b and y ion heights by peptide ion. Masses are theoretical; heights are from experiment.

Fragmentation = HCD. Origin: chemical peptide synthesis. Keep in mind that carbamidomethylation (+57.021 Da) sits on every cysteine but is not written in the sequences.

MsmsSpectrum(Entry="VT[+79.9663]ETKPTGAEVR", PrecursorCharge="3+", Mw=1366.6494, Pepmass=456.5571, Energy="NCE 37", mz=[729.389,274.187,531.289,632.336,175.119,365.198,857.484,429.246,403.230,474.267,958.532], intensity=[1.00,0.18,0.13,0.13,0.09,0.05,0.05,0.04,0.03,0.03,0.03], ann=["y7","y2","y5","y6","y1","y7^2","y8","y8^2","y3","y4","y9"])

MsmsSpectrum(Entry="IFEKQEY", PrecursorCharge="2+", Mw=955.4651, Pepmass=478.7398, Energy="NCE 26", mz=[182.081,696.320,843.388,261.160,567.277,775.398,439.182,422.198,388.203,390.202,646.356], intensity=[1.00,0.29,0.26,0.16,0.09,0.06,0.05,0.04,0.02,0.02,0.02], ann=["y1","y5","y6","b2","y4","b6","y3","y6^2","b6^2","b3","b5"])

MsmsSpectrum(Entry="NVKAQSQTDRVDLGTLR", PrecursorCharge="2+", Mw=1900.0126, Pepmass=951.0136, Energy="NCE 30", mz=[559.356,1342.671,929.553,175.119,972.474,413.251,446.272,773.452,674.383,780.410,844.458,1726.908,214.119,288.203,342.214,465.280,541.309,671.839,680.863,863.958,1128.576,389.251,744.892,1227.644,1455.755], intensity=[1.00,0.54,0.38,0.20,0.19,0.06,0.06,0.06,0.04,0.04,0.04,0.04,0.03,0.03,0.03,0.03,0.03,0.03,0.03,0.03,0.03,0.01,0.01,0.01,0.01], ann=["y5","b12","y8","y1","b9","b4","y4","y7","y6","y14^2","y15^2","b16","b2","y2","b3","y8^2","b5","b12^2","y12^2","b16^2","b10","y3","y13^2","b11","b13"])

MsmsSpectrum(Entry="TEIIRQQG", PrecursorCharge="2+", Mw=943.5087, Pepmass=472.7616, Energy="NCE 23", mz=[714.426,231.098,601.342,488.258,344.182,357.716,435.246,741.425,613.367,843.468,204.098,457.266,332.156,422.238], intensity=[1.00,0.84,0.52,0.25,0.21,0.12,0.09,0.07,0.06,0.06,0.03,0.03,0.02,0.01], ann=["y6","b2","y5","y4","b3","y6^2","b7^2","b6","b5","y7","y2","b4","y3","y7^2"])

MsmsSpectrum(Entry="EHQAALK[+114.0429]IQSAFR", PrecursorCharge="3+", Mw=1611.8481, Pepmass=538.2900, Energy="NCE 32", mz=[608.315,721.399,480.257,650.326,537.242,267.109,395.167,175.119,393.224,892.464,322.187,466.204,482.272,963.537,446.735], intensity=[1.00,0.75,0.69,0.35,0.34,0.23,0.16,0.15,0.12,0.10,0.09,0.09,0.09,0.09,0.05], ann=["y5","y6","y4","b6","b5","b2","b3","y1","y3","b7","y2","b4","y7^2","y7","b7^2"])

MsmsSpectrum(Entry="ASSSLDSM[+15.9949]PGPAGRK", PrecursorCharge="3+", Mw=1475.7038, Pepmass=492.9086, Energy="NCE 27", mz=[659.825,616.309,516.251,572.793,682.399,703.341,159.076,458.737,528.325,341.703,585.347,415.221,916.467,1031.494,264.666,360.235,147.113,333.140,431.272,795.319,829.435], intensity=[1.00,0.51,0.50,0.44,0.39,0.28,0.23,0.22,0.20,0.12,0.04,0.03,0.03,0.03,0.02,0.02,0.01,0.01,0.01,0.01,0.01], ann=["y13^2","y12^2","y10^2","y11^2","y7","y14^2","b2","y9^2","y5","y7^2","y6","y8^2","y9","y10","y5^2","y3","y1","b4","y4","b8","y8"])

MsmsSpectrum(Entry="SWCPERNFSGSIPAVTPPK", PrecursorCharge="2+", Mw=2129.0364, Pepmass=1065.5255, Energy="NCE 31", mz=[341.218,244.166,1789.833,1421.627,442.266,709.424,1688.785,1308.543,147.113,1589.717,274.119,434.149,654.775,711.317,759.843,795.362,895.420,1164.489], intensity=[1.00,0.22,0.22,0.20,0.15,0.10,0.09,0.04,0.03,0.03,0.02,0.02,0.02,0.01,0.01,0.01,0.01,0.01], ann=["y3","y2","b16","b12","y4","y7","b15","b11","y1","b14","b2","b3","b11^2","b12^2","b13^2","b14^2","b16^2","b9"])

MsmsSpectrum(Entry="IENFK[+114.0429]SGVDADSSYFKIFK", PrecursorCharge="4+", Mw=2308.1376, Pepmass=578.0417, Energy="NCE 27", mz=[660.827,782.388,243.134,603.314,689.678,738.872,651.663,504.245,510.282,567.795,357.177,710.361,294.181,732.692,682.429,903.457,1019.556,602.640,147.113,845.492,932.524,1134.583,407.265,535.360,746.383,373.695,890.437,976.991,1320.647,466.766,721.685,1205.620,423.250,473.910,521.928,417.211,552.770,833.415,989.505,341.718,445.722], intensity=[1.00,0.80,0.53,0.38,0.38,0.38,0.31,0.24,0.21,0.21,0.20,0.19,0.16,0.16,0.15,0.15,0.15,0.14,0.13,0.13,0.13,0.12,0.08,0.08,0.08,0.06,0.06,0.06,0.06,0.04,0.04,0.04,0.03,0.03,0.03,0.02,0.02,0.02,0.02,0.01,0.01], ann=["y11^2","y14^2","b2","y10^2","y17^3","y13^2","y16^3","b4","y8^2","y9^2","b3","y12^2","y2","y18^3","y5","y15^2","y8","y15^3","y1","y6","y7","y9","y3","y4","b5","b5^2","b7","y16^2","y11","y7^2","b18^3","y10","y6^2","y12^3","y14^3","b6^2","b9^2","b6","b8","y5^2","b7^2"])

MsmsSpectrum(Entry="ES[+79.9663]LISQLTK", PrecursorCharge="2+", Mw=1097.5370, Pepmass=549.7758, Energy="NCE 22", mz=[576.335,689.419,248.160,147.113,361.245,489.303,802.503,523.216,297.048,345.213,410.132,401.755,969.502], intensity=[1.00,0.24,0.16,0.13,0.11,0.10,0.06,0.04,0.03,0.03,0.02,0.01,0.01], ann=["y5","y6","y2","y1","y3","y4","y7","b4","b2","y6^2","b3","y7^2","y8"])

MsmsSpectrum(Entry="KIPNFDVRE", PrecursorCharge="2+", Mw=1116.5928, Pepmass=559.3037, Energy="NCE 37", mz=[876.421,403.230,779.368,665.325,438.714,518.257,242.186,304.162,989.505], intensity=[1.00,0.55,0.26,0.13,0.12,0.06,0.05,0.03,0.03], ann=["y7","y3","y6","y5","y7^2","y4","b2","y2","y8"])

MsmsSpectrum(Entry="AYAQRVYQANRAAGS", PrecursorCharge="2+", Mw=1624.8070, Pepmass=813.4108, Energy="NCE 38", mz=[235.108,937.449,1036.517,661.342,590.305,980.495,646.327,774.385,852.436,306.145,689.373,1051.532,1165.575,760.889,575.290,163.071,461.247,732.379,696.361,696.860,434.203,596.813,660.842,490.751,526.270,106.050,234.108,777.892,305.146,583.291,426.722], intensity=[1.00,0.84,0.68,0.49,0.43,0.39,0.38,0.37,0.29,0.28,0.25,0.25,0.21,0.18,0.17,0.15,0.14,0.14,0.11,0.11,0.10,0.09,0.09,0.07,0.07,0.05,0.04,0.04,0.03,0.03,0.02], ann=["b2","y9","y10","b11^2","b5","b8","y7","y8","b7","b3","b6","b9","b10","b14^2","y6","y2","y5","b13^2","y13^2","b12^2","b4","y11^2","y12^2","b8^2","b9^2","y1","y3","y14^2","y4","b10^2","b7^2"])

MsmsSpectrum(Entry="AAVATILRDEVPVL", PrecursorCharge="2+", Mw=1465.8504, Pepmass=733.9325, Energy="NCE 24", mz=[1139.642,328.223,1040.573,618.851,242.150,570.325,520.790,940.546,132.102,313.187,427.292,827.462,231.170,1053.630,1154.678,414.235,527.319,796.504,1225.715,143.081], intensity=[1.00,0.94,0.16,0.09,0.07,0.07,0.06,0.06,0.04,0.04,0.04,0.04,0.03,0.03,0.03,0.02,0.02,0.02,0.02,0.01], ann=["b11","y3","b10","b12^2","b3","b11^2","b10^2","y8","y1","b4","y4","y7","y2","y9","y10","b5","b6","b8","y11","b2"])

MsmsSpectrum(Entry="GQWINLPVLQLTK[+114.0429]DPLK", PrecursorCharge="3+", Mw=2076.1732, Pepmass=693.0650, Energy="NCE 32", mz=[186.087,683.409,357.250,815.462,1365.810,928.546,372.167,1056.605,1169.689,714.414,472.277,739.951,147.113,712.378,585.348,1268.757,485.251,1010.583,599.294,796.972,908.499,1592.937,408.235,464.777,853.514,260.197,909.499,946.554,1478.894,528.806,1021.583,809.430,1149.641], intensity=[1.00,0.90,0.71,0.68,0.68,0.58,0.53,0.34,0.31,0.27,0.22,0.19,0.14,0.14,0.09,0.09,0.08,0.07,0.06,0.06,0.06,0.06,0.05,0.05,0.05,0.04,0.04,0.04,0.04,0.03,0.03,0.02,0.02], ann=["b2","y11^2","y3","y6","y11","y7","b3","y8","y9","y5","y4","y12^2","y1","b6","y9^2","y10","b4","y16^2","b5","y13^2","b8","y13","y6^2","y7^2","y14^2","y2","b15^2","y15^2","y12","y8^2","b9","b7","b10"])